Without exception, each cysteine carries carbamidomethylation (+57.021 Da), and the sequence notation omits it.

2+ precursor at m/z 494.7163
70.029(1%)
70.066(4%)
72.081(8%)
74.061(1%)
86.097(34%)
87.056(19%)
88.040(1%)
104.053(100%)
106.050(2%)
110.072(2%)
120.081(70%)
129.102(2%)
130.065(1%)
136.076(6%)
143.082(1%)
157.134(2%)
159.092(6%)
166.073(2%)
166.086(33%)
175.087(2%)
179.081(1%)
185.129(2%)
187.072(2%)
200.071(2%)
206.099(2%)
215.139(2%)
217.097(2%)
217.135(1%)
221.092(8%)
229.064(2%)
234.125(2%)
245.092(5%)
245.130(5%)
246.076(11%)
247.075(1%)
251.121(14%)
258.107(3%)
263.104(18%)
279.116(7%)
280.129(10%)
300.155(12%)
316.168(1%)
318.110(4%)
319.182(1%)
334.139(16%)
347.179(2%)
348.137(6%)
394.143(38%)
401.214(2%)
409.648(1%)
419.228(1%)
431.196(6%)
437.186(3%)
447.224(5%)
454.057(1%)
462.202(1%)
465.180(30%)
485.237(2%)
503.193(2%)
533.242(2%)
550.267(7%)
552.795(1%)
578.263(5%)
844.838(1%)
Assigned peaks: 104.053 is Imm-M, 120.081 is Imm-F, 394.143 is b3, 86.097 is Imm-L/I, 166.086 is y1, 465.180 is b4, 87.056 is Imm-N, 263.104 is y2-NH3, 334.139 is int FDA, 251.121 is a2, 300.155 is int DAI, 280.129 is y2, 279.116 is b2, 550.267 is a5, 431.196 is int DAIM, 578.263 is b5, 245.130 is int IM, 447.224 is int FDAI, 437.186 is a4, 187.072 is int DA, 185.129 is int AI, 157.134 is int AI-CO, 316.168 is int AIM, 88.040 is Imm-D, 217.135 is int IM-CO
Call: MFDAIMNF
Estimated probability: 0.99
Modifications: none
Elemental formula: C45H65N9O12S2
Mass error: -1.4 ppm
Bonds covered: 6 of 7
Cleavage: one end was not made by the enzyme
Order taken from the database: M1-F2

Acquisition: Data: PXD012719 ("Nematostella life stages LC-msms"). In terms of species, the sample is from Nematostella vectensis. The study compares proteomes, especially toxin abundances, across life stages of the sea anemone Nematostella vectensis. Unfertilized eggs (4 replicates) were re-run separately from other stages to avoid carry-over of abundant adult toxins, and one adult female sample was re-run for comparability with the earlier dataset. Protein cleavage by trypsin. The mass spectrometer was Q Exactive. Where isotope peaks gave a fragment's charge, it was converted to its singly charged m/z.